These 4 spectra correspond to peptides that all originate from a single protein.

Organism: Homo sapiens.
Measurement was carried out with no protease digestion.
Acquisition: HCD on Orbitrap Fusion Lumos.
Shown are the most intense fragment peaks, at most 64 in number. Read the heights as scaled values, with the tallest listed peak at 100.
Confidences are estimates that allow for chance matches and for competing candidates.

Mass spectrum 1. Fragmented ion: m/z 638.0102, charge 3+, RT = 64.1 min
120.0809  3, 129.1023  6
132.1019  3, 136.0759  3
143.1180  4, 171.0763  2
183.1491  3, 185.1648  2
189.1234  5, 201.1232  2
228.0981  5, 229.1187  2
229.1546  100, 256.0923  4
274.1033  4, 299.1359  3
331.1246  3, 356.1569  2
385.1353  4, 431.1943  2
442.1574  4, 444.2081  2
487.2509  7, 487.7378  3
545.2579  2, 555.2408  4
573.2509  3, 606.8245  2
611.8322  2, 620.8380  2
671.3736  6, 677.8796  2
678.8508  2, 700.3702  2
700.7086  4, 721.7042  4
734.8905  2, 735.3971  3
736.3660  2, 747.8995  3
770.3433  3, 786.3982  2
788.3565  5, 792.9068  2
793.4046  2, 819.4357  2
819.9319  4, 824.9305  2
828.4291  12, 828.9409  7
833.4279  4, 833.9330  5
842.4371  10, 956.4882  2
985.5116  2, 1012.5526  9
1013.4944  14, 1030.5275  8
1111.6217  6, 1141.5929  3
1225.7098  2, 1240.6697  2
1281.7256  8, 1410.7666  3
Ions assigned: 132.10 [y1] | 201.12 [internal-LD-CO] | 229.12 [internal-LD] | 229.15 [y2] | 256.09 [b3-H2O] | 274.10 [b3] | 331.12 [internal-DSGA] | 385.14 [b4-H2O] | 442.16 [b5-H2O] | 545.26 [a6] | 555.24 [b6-H2O] | 573.25 [b6] | 611.83 [b12-H2O²⁺] | 620.84 [b12²⁺] | 734.89 [b14²⁺] | 735.40 [b14²⁺+i] | 833.43 [b17-H2O²⁺] | 833.93 [b17-H2O²⁺+i] | 842.44 [b17²⁺] | 985.51 [a10] | 1013.49 [b10] | 1141.59 [b11] | 1240.67 [b12]
Proposed sequence: DGTEGLVRGQKVLDSGAPI
Match confidence: almost certain, 99%

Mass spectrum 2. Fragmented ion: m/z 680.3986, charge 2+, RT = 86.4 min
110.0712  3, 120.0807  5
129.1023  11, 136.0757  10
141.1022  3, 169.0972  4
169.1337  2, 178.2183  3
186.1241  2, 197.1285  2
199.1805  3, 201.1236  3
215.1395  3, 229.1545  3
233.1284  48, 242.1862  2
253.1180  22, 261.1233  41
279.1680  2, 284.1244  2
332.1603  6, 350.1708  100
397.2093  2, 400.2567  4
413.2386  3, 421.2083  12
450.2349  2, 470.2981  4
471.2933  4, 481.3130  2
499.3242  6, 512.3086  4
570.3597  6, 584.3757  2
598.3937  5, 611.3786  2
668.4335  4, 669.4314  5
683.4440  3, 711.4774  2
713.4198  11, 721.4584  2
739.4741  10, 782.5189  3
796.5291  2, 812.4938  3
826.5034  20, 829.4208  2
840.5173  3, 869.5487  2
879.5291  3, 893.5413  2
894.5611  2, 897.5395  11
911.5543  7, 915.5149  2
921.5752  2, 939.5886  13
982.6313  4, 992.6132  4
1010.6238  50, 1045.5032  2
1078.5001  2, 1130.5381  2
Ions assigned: 136.08 [imm Y] | 141.10 [internal-AP-CO] | 169.10 [internal-AP] | 233.13 [internal-PY-CO] | 242.19 [internal-IK] | 253.12 [y2] | 261.12 [internal-PY] | 332.16 [y3-H2O] | 350.17 [y3] | 400.26 [b4] | 413.24 [internal-DLLA] | 421.21 [y4] | 470.30 [b9²⁺] | 481.31 [b5-H2O] | 499.32 [b5] | 598.39 [b6] | 713.42 [b7] | 826.50 [b8] | 921.58 [b9-H2O] | 939.59 [b9] | 982.63 [a10] | 992.61 [b10-H2O] | 1010.62 [b10]
Proposed sequence: TGIKVVDLLAPYA
Match confidence: almost certain, 99%

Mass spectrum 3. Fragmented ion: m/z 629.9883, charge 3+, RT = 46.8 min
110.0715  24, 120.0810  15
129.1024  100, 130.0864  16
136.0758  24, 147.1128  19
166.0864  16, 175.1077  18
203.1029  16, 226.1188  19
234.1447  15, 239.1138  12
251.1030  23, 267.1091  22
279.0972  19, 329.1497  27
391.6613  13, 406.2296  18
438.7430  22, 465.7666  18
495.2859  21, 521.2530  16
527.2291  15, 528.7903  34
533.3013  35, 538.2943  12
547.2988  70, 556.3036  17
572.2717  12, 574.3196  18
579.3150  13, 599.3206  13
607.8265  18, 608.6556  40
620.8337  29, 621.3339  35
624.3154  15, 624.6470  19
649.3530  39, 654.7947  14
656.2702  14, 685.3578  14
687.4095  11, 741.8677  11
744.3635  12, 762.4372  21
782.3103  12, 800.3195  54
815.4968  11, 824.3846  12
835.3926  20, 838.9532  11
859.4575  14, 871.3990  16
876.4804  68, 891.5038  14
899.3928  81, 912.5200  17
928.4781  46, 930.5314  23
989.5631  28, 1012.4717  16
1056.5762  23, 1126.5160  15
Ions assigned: 110.07 [imm H] | 129.10 [y1-H2O] | 130.09 [y1-NH3] | 147.11 [y1] | 234.14 [y2] | 239.11 [a2] | 267.11 [b2] | 391.66 [b7-H2O²⁺] | 406.23 [y4] | 438.74 [y8²⁺] | 495.29 [y9²⁺] | 521.25 [y5] | 527.23 [b4] | 608.66 [precursor-CH4SO³⁺] | 624.32 [precursor-NH3³⁺] | 624.65 [precursor-NH3³⁺+i] | 649.35 [y6] | 656.27 [b5] | 741.87 [b13²⁺] | 762.44 [y7] | 782.31 [b7-H2O] | 800.32 [b7] | 835.39 [b8-CH4SO] | 859.46 [y8-NH3] | 871.40 [a8] | 876.48 [y8] | 899.39 [b8] | 989.56 [y9] | 1012.47 [b9] | 1126.52 [b10]
Proposed sequence: HEM[+15.9949]IESGVINLKDATSK
Match confidence: almost certain, 99%

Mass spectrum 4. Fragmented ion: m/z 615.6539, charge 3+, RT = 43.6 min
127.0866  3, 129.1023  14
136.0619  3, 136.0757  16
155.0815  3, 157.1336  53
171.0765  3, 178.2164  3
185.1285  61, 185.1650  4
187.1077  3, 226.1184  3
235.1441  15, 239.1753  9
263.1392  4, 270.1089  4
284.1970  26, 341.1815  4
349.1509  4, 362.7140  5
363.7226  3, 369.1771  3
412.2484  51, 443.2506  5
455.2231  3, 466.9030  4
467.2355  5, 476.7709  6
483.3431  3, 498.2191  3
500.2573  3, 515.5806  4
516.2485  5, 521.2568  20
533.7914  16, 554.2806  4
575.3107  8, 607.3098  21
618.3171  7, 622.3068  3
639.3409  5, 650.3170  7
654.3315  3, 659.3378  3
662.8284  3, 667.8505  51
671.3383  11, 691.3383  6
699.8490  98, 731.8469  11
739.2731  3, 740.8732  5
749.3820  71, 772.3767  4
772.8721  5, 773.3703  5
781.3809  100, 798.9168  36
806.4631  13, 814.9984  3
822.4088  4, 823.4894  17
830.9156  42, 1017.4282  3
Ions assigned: 127.09 [internal-PG-CO] | 136.08 [imm Y] | 155.08 [internal-PG] | 157.13 [a2] | 185.13 [b2] | 226.12 [internal-PGA] | 235.14 [internal-VY-CO] | 263.14 [internal-VY] | 284.20 [b3] | 349.15 [internal-YGQ] | 363.72 [y7²⁺] | 412.25 [y8²⁺] | 476.77 [y9²⁺] | 521.26 [y14³⁺] | 533.79 [y10²⁺] | 554.28 [y15³⁺] | 575.31 [y11-CH4SO²⁺] | 607.31 [y11²⁺] | 639.34 [y12-CH4SO²⁺] | 662.83 [y12-NH3²⁺] | 667.85 [y13-CH4SO²⁺] | 671.34 [y12²⁺] | 691.34 [y13-NH3²⁺] | 699.85 [y13²⁺] | 749.38 [y14-CH4SO²⁺] | 772.38 [y14-H2O²⁺] | 772.87 [y14-NH3²⁺] | 773.37 [y14-NH3²⁺+i] | 781.38 [y14²⁺] | 798.92 [y15-CH4SO²⁺] | 806.46 [y8-NH3] | 822.41 [y15-NH3²⁺] | 823.49 [y8] | 830.92 [y15²⁺]
Proposed sequence: ALVYGQM[+15.9949]NEPPGARARV
Match confidence: almost certain, 99%

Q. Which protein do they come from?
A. ATP synthase F(1) complex subunit beta, mitochondrial (ATP5F1B, P06576).

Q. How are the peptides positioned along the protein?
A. DGTEGLVRGQKVLDSGAPI (114-132), TGIKVVDLLAPYA (185-197), HEMIESGVINLKDATSK (248-264), ALVYGQMNEPPGARARV (266-282).

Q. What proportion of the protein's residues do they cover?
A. They cover 12% of the protein, 66 of its 529 residues.